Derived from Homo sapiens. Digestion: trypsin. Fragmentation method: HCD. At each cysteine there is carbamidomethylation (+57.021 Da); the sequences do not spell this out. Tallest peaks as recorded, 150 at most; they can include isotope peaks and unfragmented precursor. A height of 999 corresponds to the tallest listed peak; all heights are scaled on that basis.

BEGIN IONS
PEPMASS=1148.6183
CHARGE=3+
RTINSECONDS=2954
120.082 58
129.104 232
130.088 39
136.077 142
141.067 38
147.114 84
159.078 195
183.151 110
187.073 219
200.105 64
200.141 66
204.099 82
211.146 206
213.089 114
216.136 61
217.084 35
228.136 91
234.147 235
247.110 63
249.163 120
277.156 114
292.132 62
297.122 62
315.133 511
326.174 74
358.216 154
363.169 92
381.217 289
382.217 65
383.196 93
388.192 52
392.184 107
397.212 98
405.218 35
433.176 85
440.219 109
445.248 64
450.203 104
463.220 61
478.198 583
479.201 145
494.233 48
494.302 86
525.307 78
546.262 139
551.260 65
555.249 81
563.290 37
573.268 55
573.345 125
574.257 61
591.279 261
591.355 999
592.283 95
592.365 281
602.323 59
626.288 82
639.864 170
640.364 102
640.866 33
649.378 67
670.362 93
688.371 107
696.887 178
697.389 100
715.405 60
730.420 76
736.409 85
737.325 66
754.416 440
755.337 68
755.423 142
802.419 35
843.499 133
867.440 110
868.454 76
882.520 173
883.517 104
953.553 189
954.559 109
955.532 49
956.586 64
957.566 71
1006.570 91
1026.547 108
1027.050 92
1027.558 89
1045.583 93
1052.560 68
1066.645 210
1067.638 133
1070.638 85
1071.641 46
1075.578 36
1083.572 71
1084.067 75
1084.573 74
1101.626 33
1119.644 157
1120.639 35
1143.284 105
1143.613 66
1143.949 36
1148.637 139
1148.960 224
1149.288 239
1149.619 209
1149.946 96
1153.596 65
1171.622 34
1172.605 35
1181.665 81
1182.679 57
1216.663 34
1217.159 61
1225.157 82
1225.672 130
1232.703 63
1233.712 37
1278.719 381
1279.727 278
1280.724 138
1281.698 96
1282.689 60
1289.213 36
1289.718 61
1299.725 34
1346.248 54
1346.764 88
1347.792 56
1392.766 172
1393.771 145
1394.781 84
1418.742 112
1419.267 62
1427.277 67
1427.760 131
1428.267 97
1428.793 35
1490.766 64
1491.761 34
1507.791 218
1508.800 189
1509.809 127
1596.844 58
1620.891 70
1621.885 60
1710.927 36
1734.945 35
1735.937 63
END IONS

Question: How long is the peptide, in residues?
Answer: The peptide is 30 residues long.

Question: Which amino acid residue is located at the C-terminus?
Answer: The residue is lysine (K).

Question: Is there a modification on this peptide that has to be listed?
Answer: No, there is none to report.

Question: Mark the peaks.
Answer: 120.082 -> immonium F | 129.104 -> y1-H2O+ | 130.088 -> y1-NH3+ | 136.077 -> immonium Y | 147.114 -> y1+ | 159.078 -> a2+ | 183.151 -> internal PL-CO | 187.073 -> b2+ | 200.105 -> internal AQ | 200.141 -> internal AK | 211.146 -> internal PL | 213.089 -> internal PD | 216.136 -> y2-H2O+ | 217.084 -> internal SE | 228.136 -> internal LN | 234.147 -> y2+ | 249.163 -> internal YL-CO | 277.156 -> internal YL | 292.132 -> internal QY | 297.122 -> b3-H2O+ | 315.133 -> b3+ | 326.174 -> internal PDL | 358.216 -> internal PLF | 363.169 -> internal AQY | 381.217 -> y3+ | 382.217 -> y3+ isotope | 397.212 -> internal PDLA | 405.218 -> internal QYL | 440.219 -> internal YLY | 445.248 -> internal PLFS | 450.203 -> a4+ | 478.198 -> b4+ | 479.201 -> b4+ isotope | 494.302 -> y4+ | 525.307 -> y9-NH3++ | 563.290 -> a5+ | 573.268 -> b5-H2O+ | 573.345 -> y5-H2O+ | 574.257 -> b5-NH3+ | 591.279 -> b5+ | 591.355 -> y5+ | 592.283 -> b5+ isotope | 639.864 -> y11++ | 640.364 -> y11++ isotope | 640.866 -> y11++ 2nd isotope | 688.371 -> y12-NH3++ | 696.887 -> y12++ | 697.389 -> y12++ isotope | 736.409 -> y6-H2O+ | 737.325 -> b6-NH3+ | 754.416 -> y6+ | 755.423 -> y6+ isotope | 867.440 -> b7+ | 882.520 -> y7+ | 883.517 -> y7+ isotope | 953.553 -> y8+ | 954.559 -> y8+ isotope | 1026.547 -> b18++ | 1027.050 -> b18++ isotope | 1027.558 -> b18++ 2nd isotope | 1052.560 -> b9+ | 1066.645 -> y9+ | 1083.572 -> b19++ | 1084.067 -> b19++ isotope | 1084.573 -> b19++ 2nd isotope | 1153.596 -> b10+ | 1181.665 -> y10+ | 1216.663 -> y22-NH3++ | 1217.159 -> y22-NH3++ isotope | 1225.157 -> y22++ | 1278.719 -> y11+ | 1279.727 -> y11+ isotope | 1280.724 -> y11+ 2nd isotope | 1281.698 -> b11+ | 1289.213 -> y23++ | 1289.718 -> y23++ isotope | 1392.766 -> y12+ | 1393.771 -> y12+ isotope | 1394.781 -> y12+ 2nd isotope | 1418.742 -> b25-NH3++ | 1427.277 -> y25++ | 1490.766 -> y13-NH3+ | 1491.761 -> y13-NH3+ isotope | 1507.791 -> y13+ | 1508.800 -> y13+ isotope | 1509.809 -> y13+ 2nd isotope | 1596.844 -> b14+ | 1620.891 -> y14+ | 1621.885 -> y14+ isotope

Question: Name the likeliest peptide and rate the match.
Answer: DAQYLYLKGTKSEVLNIDNPDLAKYPLFSK (prob. 99%)

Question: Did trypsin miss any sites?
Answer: The sequence shows 3: after K8, K11 and K24.

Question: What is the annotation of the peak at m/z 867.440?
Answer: Assignment for m/z 867.440: b7+, i.e. the first 7 residues (DAQYLYL), charge 1+.

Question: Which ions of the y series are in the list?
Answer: y1, y2, y3, y4, y5, y6, y7, y8, y9, y10, y11, y12, y13, y14, y22, y23 and y25.